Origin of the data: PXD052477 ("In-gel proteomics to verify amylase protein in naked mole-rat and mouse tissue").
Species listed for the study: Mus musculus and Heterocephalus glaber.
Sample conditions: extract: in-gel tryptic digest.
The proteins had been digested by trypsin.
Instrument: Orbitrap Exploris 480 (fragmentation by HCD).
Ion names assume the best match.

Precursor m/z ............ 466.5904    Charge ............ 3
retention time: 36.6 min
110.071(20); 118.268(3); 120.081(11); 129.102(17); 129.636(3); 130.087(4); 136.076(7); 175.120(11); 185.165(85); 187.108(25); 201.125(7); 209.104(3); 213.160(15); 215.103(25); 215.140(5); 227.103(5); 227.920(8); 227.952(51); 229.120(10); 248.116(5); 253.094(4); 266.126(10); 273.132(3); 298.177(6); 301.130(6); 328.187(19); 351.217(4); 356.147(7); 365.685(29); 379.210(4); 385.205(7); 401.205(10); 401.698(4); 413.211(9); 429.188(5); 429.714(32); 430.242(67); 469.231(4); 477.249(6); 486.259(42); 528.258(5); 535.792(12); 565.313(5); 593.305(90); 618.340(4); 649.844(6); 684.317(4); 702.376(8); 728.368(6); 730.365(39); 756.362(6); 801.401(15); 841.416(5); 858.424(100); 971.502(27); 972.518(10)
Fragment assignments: 175.120 -> y1 +R; 430.242 -> y4 +PGT; 593.305 -> y5 +Y; 730.365 -> y6 +H; 365.685 -> y6(2+); 801.401 -> y7 +A; 401.205 -> y7(2+); 858.424 -> y8 +G; 429.714 -> y8(2+); 971.502 -> y9 +I; 486.259 -> y9(2+); 535.792 -> y10(2+) +V; 649.844 -> y12(2+) +ID; 213.160 -> b2 +VI; 328.187 -> b3 +D; 413.211 -> y4-NH3; 477.249 -> y9-H2O(2+); 185.165 -> a2; 187.108 -> DV-CO internal; 201.125 -> ID-CO internal; 209.104 -> AH internal; 215.103 -> DV internal; 229.120 -> ID internal; 266.126 -> GAH internal; 301.130 -> HY internal; 379.210 -> IGAH internal; 429.188 -> GAHY internal; 110.071 -> imm. H; 136.076 -> imm. Y
First choice: VIDVIGAHYPGTR
Probability: 0.99
Modified residues: none; Chemical formula: C63H100N18O18; Error: +2.2 ppm; Intensity explained: 78%; Bond coverage: 10 of 12